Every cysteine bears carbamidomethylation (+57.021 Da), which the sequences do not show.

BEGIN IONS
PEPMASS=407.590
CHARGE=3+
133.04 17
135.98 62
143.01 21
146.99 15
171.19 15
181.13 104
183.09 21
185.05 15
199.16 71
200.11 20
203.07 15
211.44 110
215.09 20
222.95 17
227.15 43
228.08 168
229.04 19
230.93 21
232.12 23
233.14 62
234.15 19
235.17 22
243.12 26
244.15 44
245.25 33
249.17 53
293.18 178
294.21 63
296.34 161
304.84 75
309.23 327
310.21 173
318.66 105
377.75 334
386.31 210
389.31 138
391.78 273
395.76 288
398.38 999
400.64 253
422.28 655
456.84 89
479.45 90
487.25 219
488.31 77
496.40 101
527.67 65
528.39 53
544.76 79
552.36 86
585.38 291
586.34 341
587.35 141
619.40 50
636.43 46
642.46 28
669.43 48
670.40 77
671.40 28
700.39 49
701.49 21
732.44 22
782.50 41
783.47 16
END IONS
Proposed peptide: K(+4)K(+4)EELYLQR(+6), probability 0.99
Elemental formula: C48[13C]6H83[2H]8N15O16
Monoisotopic mass: 1219.7472 Da
Share of listed intensity explained: 30%
Cleavages seen: 5 of 8
Taxon: Homo sapiens
Residues the ladder does not order: K2-L5
Peak annotations: y1 181.13 | y2 309.23 | y3 422.28 | y4 585.38 | y4++ 293.18 | y8++ 544.76 | b5 636.43 | b5++ 318.66 | b6++ 400.64 | b7++ 456.84 | imm Y 135.98

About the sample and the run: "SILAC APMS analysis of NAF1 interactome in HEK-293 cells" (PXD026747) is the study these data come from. Sampled organism(s): Homo sapiens. The sample: strain: Flp-In T-REx 293; material: cells; time: 3 h induction. Protein digestion was performed with trypsin. Source instrument: LTQ Orbitrap Elite. Fragment m/z values are accurate only to about 0.5.